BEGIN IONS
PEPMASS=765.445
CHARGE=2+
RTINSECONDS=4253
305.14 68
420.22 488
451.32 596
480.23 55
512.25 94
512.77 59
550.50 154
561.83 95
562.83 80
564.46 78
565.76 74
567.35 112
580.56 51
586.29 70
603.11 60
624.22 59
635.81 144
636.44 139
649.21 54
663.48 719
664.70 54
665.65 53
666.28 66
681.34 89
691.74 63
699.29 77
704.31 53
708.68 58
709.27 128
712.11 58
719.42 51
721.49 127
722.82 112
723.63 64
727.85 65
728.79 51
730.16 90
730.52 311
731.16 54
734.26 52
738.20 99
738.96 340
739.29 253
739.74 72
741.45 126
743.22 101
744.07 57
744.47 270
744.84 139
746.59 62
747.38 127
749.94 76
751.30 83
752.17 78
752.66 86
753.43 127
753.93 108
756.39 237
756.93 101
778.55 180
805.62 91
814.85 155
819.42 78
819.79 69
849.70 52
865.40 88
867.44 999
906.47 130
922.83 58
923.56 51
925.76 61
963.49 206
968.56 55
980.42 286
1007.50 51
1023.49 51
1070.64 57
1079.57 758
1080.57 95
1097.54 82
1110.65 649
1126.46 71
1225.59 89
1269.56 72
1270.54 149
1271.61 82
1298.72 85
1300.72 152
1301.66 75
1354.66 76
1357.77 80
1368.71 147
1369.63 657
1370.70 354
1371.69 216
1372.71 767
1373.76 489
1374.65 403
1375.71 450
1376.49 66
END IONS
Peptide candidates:
- [+304.2071]-DFGGADLVK[+304.2071] [99%]
Formula: C57[13C]14H114N12[15N]4O20 | Theoretical neutral mass: 1528.8746 Da | Bond coverage: 8 of 8 | Observed mass: 1528.875 Da
Peak labels: 420.22 = b1, 451.32 = y1, 550.50 = y2, 567.35 = b2, 624.22 = b3, 663.48 = y3, 681.34 = b4, 756.39 = prec-H2O++, 778.55 = y4, 867.44 = b6, 906.47 = y6, 963.49 = y7, 980.42 = b7, 1079.57 = b8, 1080.57 = b8 M+1, 1110.65 = y8

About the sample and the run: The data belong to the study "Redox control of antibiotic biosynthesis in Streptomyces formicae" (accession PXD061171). The origin of the sample is Streptomyces formicae. Conditions of this sample: material: whole-cell biomass; medium: SFM agar; time: 5 days growth. Peptides were generated by digestion with trypsin. Fragmentation was carried out by CID, with Orbitrap Eclipse as the instrument. Fragment tolerance: 0.5 m/z.